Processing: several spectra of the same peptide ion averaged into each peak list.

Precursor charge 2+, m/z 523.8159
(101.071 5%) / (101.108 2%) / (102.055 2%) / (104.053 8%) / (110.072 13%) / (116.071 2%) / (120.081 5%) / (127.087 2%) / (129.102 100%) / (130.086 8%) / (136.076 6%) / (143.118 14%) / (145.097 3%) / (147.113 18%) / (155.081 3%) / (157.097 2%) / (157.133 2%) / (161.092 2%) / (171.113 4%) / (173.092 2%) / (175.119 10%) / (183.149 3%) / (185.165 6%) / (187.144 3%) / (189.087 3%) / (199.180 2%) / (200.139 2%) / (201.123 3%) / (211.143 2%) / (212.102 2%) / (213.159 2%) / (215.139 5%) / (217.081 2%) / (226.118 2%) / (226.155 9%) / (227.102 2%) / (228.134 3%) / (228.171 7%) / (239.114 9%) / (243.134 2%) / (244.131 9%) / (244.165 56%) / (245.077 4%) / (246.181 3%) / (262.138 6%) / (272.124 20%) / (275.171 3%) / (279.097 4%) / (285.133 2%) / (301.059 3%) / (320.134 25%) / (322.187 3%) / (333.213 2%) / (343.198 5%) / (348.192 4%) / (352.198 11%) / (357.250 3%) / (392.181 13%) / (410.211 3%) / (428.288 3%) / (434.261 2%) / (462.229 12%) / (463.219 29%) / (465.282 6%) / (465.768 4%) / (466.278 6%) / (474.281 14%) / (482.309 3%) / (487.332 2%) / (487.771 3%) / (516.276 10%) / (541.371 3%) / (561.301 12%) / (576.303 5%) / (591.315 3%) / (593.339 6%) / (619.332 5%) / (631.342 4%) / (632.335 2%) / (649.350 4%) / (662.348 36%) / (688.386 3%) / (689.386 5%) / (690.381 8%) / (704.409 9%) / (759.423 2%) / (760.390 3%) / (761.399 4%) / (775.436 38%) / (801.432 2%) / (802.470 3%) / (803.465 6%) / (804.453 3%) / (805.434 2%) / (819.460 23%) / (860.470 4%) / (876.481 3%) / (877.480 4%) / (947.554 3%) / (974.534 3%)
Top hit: VKDYIAIPK (confidence 0.99)
Modified residues: none; Calculated mass: 1045.6172 Da; Share of listed intensity explained: 42%; Source protein: Bifunctional (p)ppGpp synthase/hydrolase SpoT (spoT, P0AG24); Organism: Escherichia coli
Marked peaks: 101.108: immonium K, 129.102: y1-18, 130.086: y1-17, 136.076: immonium Y, 147.113: y1, 211.143: b2-17, 226.155: y2-18, 228.171: b2, 244.165: y2, 343.198: b3, 348.192: internal YIA, 357.250: y3, 392.181: internal DYI, 428.288: y4, 463.219: internal DYIA, 465.768: y8-17^2, 474.281: y8^2, 541.371: y5, 690.381: b6, 803.465: b7, 819.460: y7, 947.554: y8

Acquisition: Sample: Escherichia coli. Fragmented using HCD.